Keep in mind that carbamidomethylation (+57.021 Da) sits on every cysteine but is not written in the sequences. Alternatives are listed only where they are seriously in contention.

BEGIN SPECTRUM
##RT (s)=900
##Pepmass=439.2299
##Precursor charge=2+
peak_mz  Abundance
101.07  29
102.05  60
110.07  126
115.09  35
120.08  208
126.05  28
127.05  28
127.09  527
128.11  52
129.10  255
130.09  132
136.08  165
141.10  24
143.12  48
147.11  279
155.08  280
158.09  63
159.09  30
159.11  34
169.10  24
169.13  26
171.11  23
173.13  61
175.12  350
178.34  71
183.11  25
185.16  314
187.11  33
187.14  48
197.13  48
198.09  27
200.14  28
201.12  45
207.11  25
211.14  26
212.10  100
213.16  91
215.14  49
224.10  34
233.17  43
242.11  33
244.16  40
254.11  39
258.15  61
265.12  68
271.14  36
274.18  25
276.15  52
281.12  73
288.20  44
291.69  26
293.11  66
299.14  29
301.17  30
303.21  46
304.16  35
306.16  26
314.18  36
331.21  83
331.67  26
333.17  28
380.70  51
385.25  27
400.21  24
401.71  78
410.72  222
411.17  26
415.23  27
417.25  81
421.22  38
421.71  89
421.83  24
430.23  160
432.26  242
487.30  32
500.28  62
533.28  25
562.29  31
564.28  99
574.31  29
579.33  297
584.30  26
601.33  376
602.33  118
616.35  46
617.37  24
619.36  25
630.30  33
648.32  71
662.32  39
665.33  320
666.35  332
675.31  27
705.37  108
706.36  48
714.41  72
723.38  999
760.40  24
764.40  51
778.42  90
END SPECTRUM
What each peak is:
- 120.08: imm F
- 127.09: a2
- 155.08: b2
- 158.09: y1-17
- 175.12: y1
- 212.10: b3
- 224.10: int PGS-18
- 242.11: int PGS
- 258.15: int TGV
- 271.14: a4
- 274.18: y2
- 281.12: b4-18
- 299.14: b4
- 314.18: y3-17
- 331.21: y3
- 401.71: y8-18^2
- 410.72: y8^2
- 415.23: y4-17
- 430.23: precursor-18^2
- 432.26: y4
- 562.29: y5-17
- 579.33: y5
- 666.35: y6
- 705.37: y7-18
- 723.38: y7
Assignment: GPGSFTGVR 0.99
Mods: none | Theoretical neutral mass: 876.4454 Da | Precursor error: -0.1 ppm | Share of listed intensity explained: 48% | Bond coverage: 8 of 8 | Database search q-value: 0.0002 | Protein: tRNA threonylcarbamoyladenosine biosynthesis protein TsaB (VC_1989, Q9KQK9) | Protein positions: 66-74 | Species: Vibrio cholerae | Measured neutral mass: 876.445 Da | Stretches of unproven order: none

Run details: Derived from Vibrio cholerae O1 biovar El Tor str. N16961. Cells lysed by French Press, membranes pelleted by ultracentrifugation, SDS-PAGE gel cut into 10 bands, in-gel trypsin digestion, nanoLC-MS/MS on Orbitrap Fusion Lumos, data-dependent acquisition. Sample conditions: strain: N16961; material: membrane fraction; fraction: gel band 10. Proteolytic enzyme: trypsin. Spectra were acquired on Orbitrap Fusion Lumos.